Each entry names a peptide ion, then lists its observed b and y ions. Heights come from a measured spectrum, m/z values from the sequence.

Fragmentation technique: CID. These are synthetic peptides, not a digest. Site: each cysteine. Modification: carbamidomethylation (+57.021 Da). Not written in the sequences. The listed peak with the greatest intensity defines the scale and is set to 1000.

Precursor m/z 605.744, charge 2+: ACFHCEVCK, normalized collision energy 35
(232.075,220) "b2"
(258.605,20) "b4++"
(268.131,10) "y4++"
(307.143,360) "y2"
(348.146,20) "y5++"
(379.143,70) "b3"
(403.141,20) "b6++"
(406.212,260) "y3"
(416.676,200) "y6++"
(452.676,40) "b7++"
(490.210,900) "y7++"
(516.202,370) "b4"
(532.691,60) "b8++"
(535.254,230) "y4"
(570.225,550) "y8++"
(676.233,150) "b5"
(695.285,1000) "y5"
(805.276,370) "b6"
(832.344,880) "y6"
(904.344,690) "b7"
(979.412,760) "y7"
(1064.375,440) "b8"

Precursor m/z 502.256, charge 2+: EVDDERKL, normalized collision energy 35
(229.118,110) "b2"
(260.197,50) "y2"
(273.174,70) "y4++"
(330.687,370) "y5++"
(344.145,60) "b3"
(372.662,20) "b6++"
(388.201,520) "y6++"
(416.298,560) "y3"
(436.709,1000) "b7++"
(437.735,480) "y7++"
(459.172,110) "b4"
(545.341,470) "y4"
(588.215,80) "b5"
(660.367,320) "y5"
(744.316,50) "b6"
(775.394,800) "y6"
(872.411,90) "b7"
(874.463,20) "y7"

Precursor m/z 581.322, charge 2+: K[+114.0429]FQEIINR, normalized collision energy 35
(175.119,70) "y1"
(258.169,20) "y4++"
(289.162,140) "y2"
(324.161,10) "b4++"
(380.703,20) "b5++"
(386.719,50) "y6++"
(390.214,390) "b2"
(402.246,310) "y3"
(437.245,10) "b6++"
(460.253,90) "y7++"
(494.267,20) "b7++"
(515.330,560) "y4"
(518.272,210) "b3"
(644.373,530) "y5"
(647.315,180) "b4"
(760.399,160) "b5"
(772.431,1000) "y6"
(873.483,140) "b6"
(919.500,870) "y7"
(987.526,80) "b7"

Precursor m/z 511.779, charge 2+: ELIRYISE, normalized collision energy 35
(148.060,62) "y1"
(235.092,1000) "y2"
(243.134,62) "b2"
(338.195,25) "b5++"
(348.177,25) "y3"
(356.218,25) "b3"
(394.737,12) "b6++"
(438.253,38) "b7++"
(447.258,25) "y7++"
(667.341,112) "y5"
(675.382,25) "b5"
(780.425,112) "y6"
(788.466,425) "b6"
(875.499,112) "b7"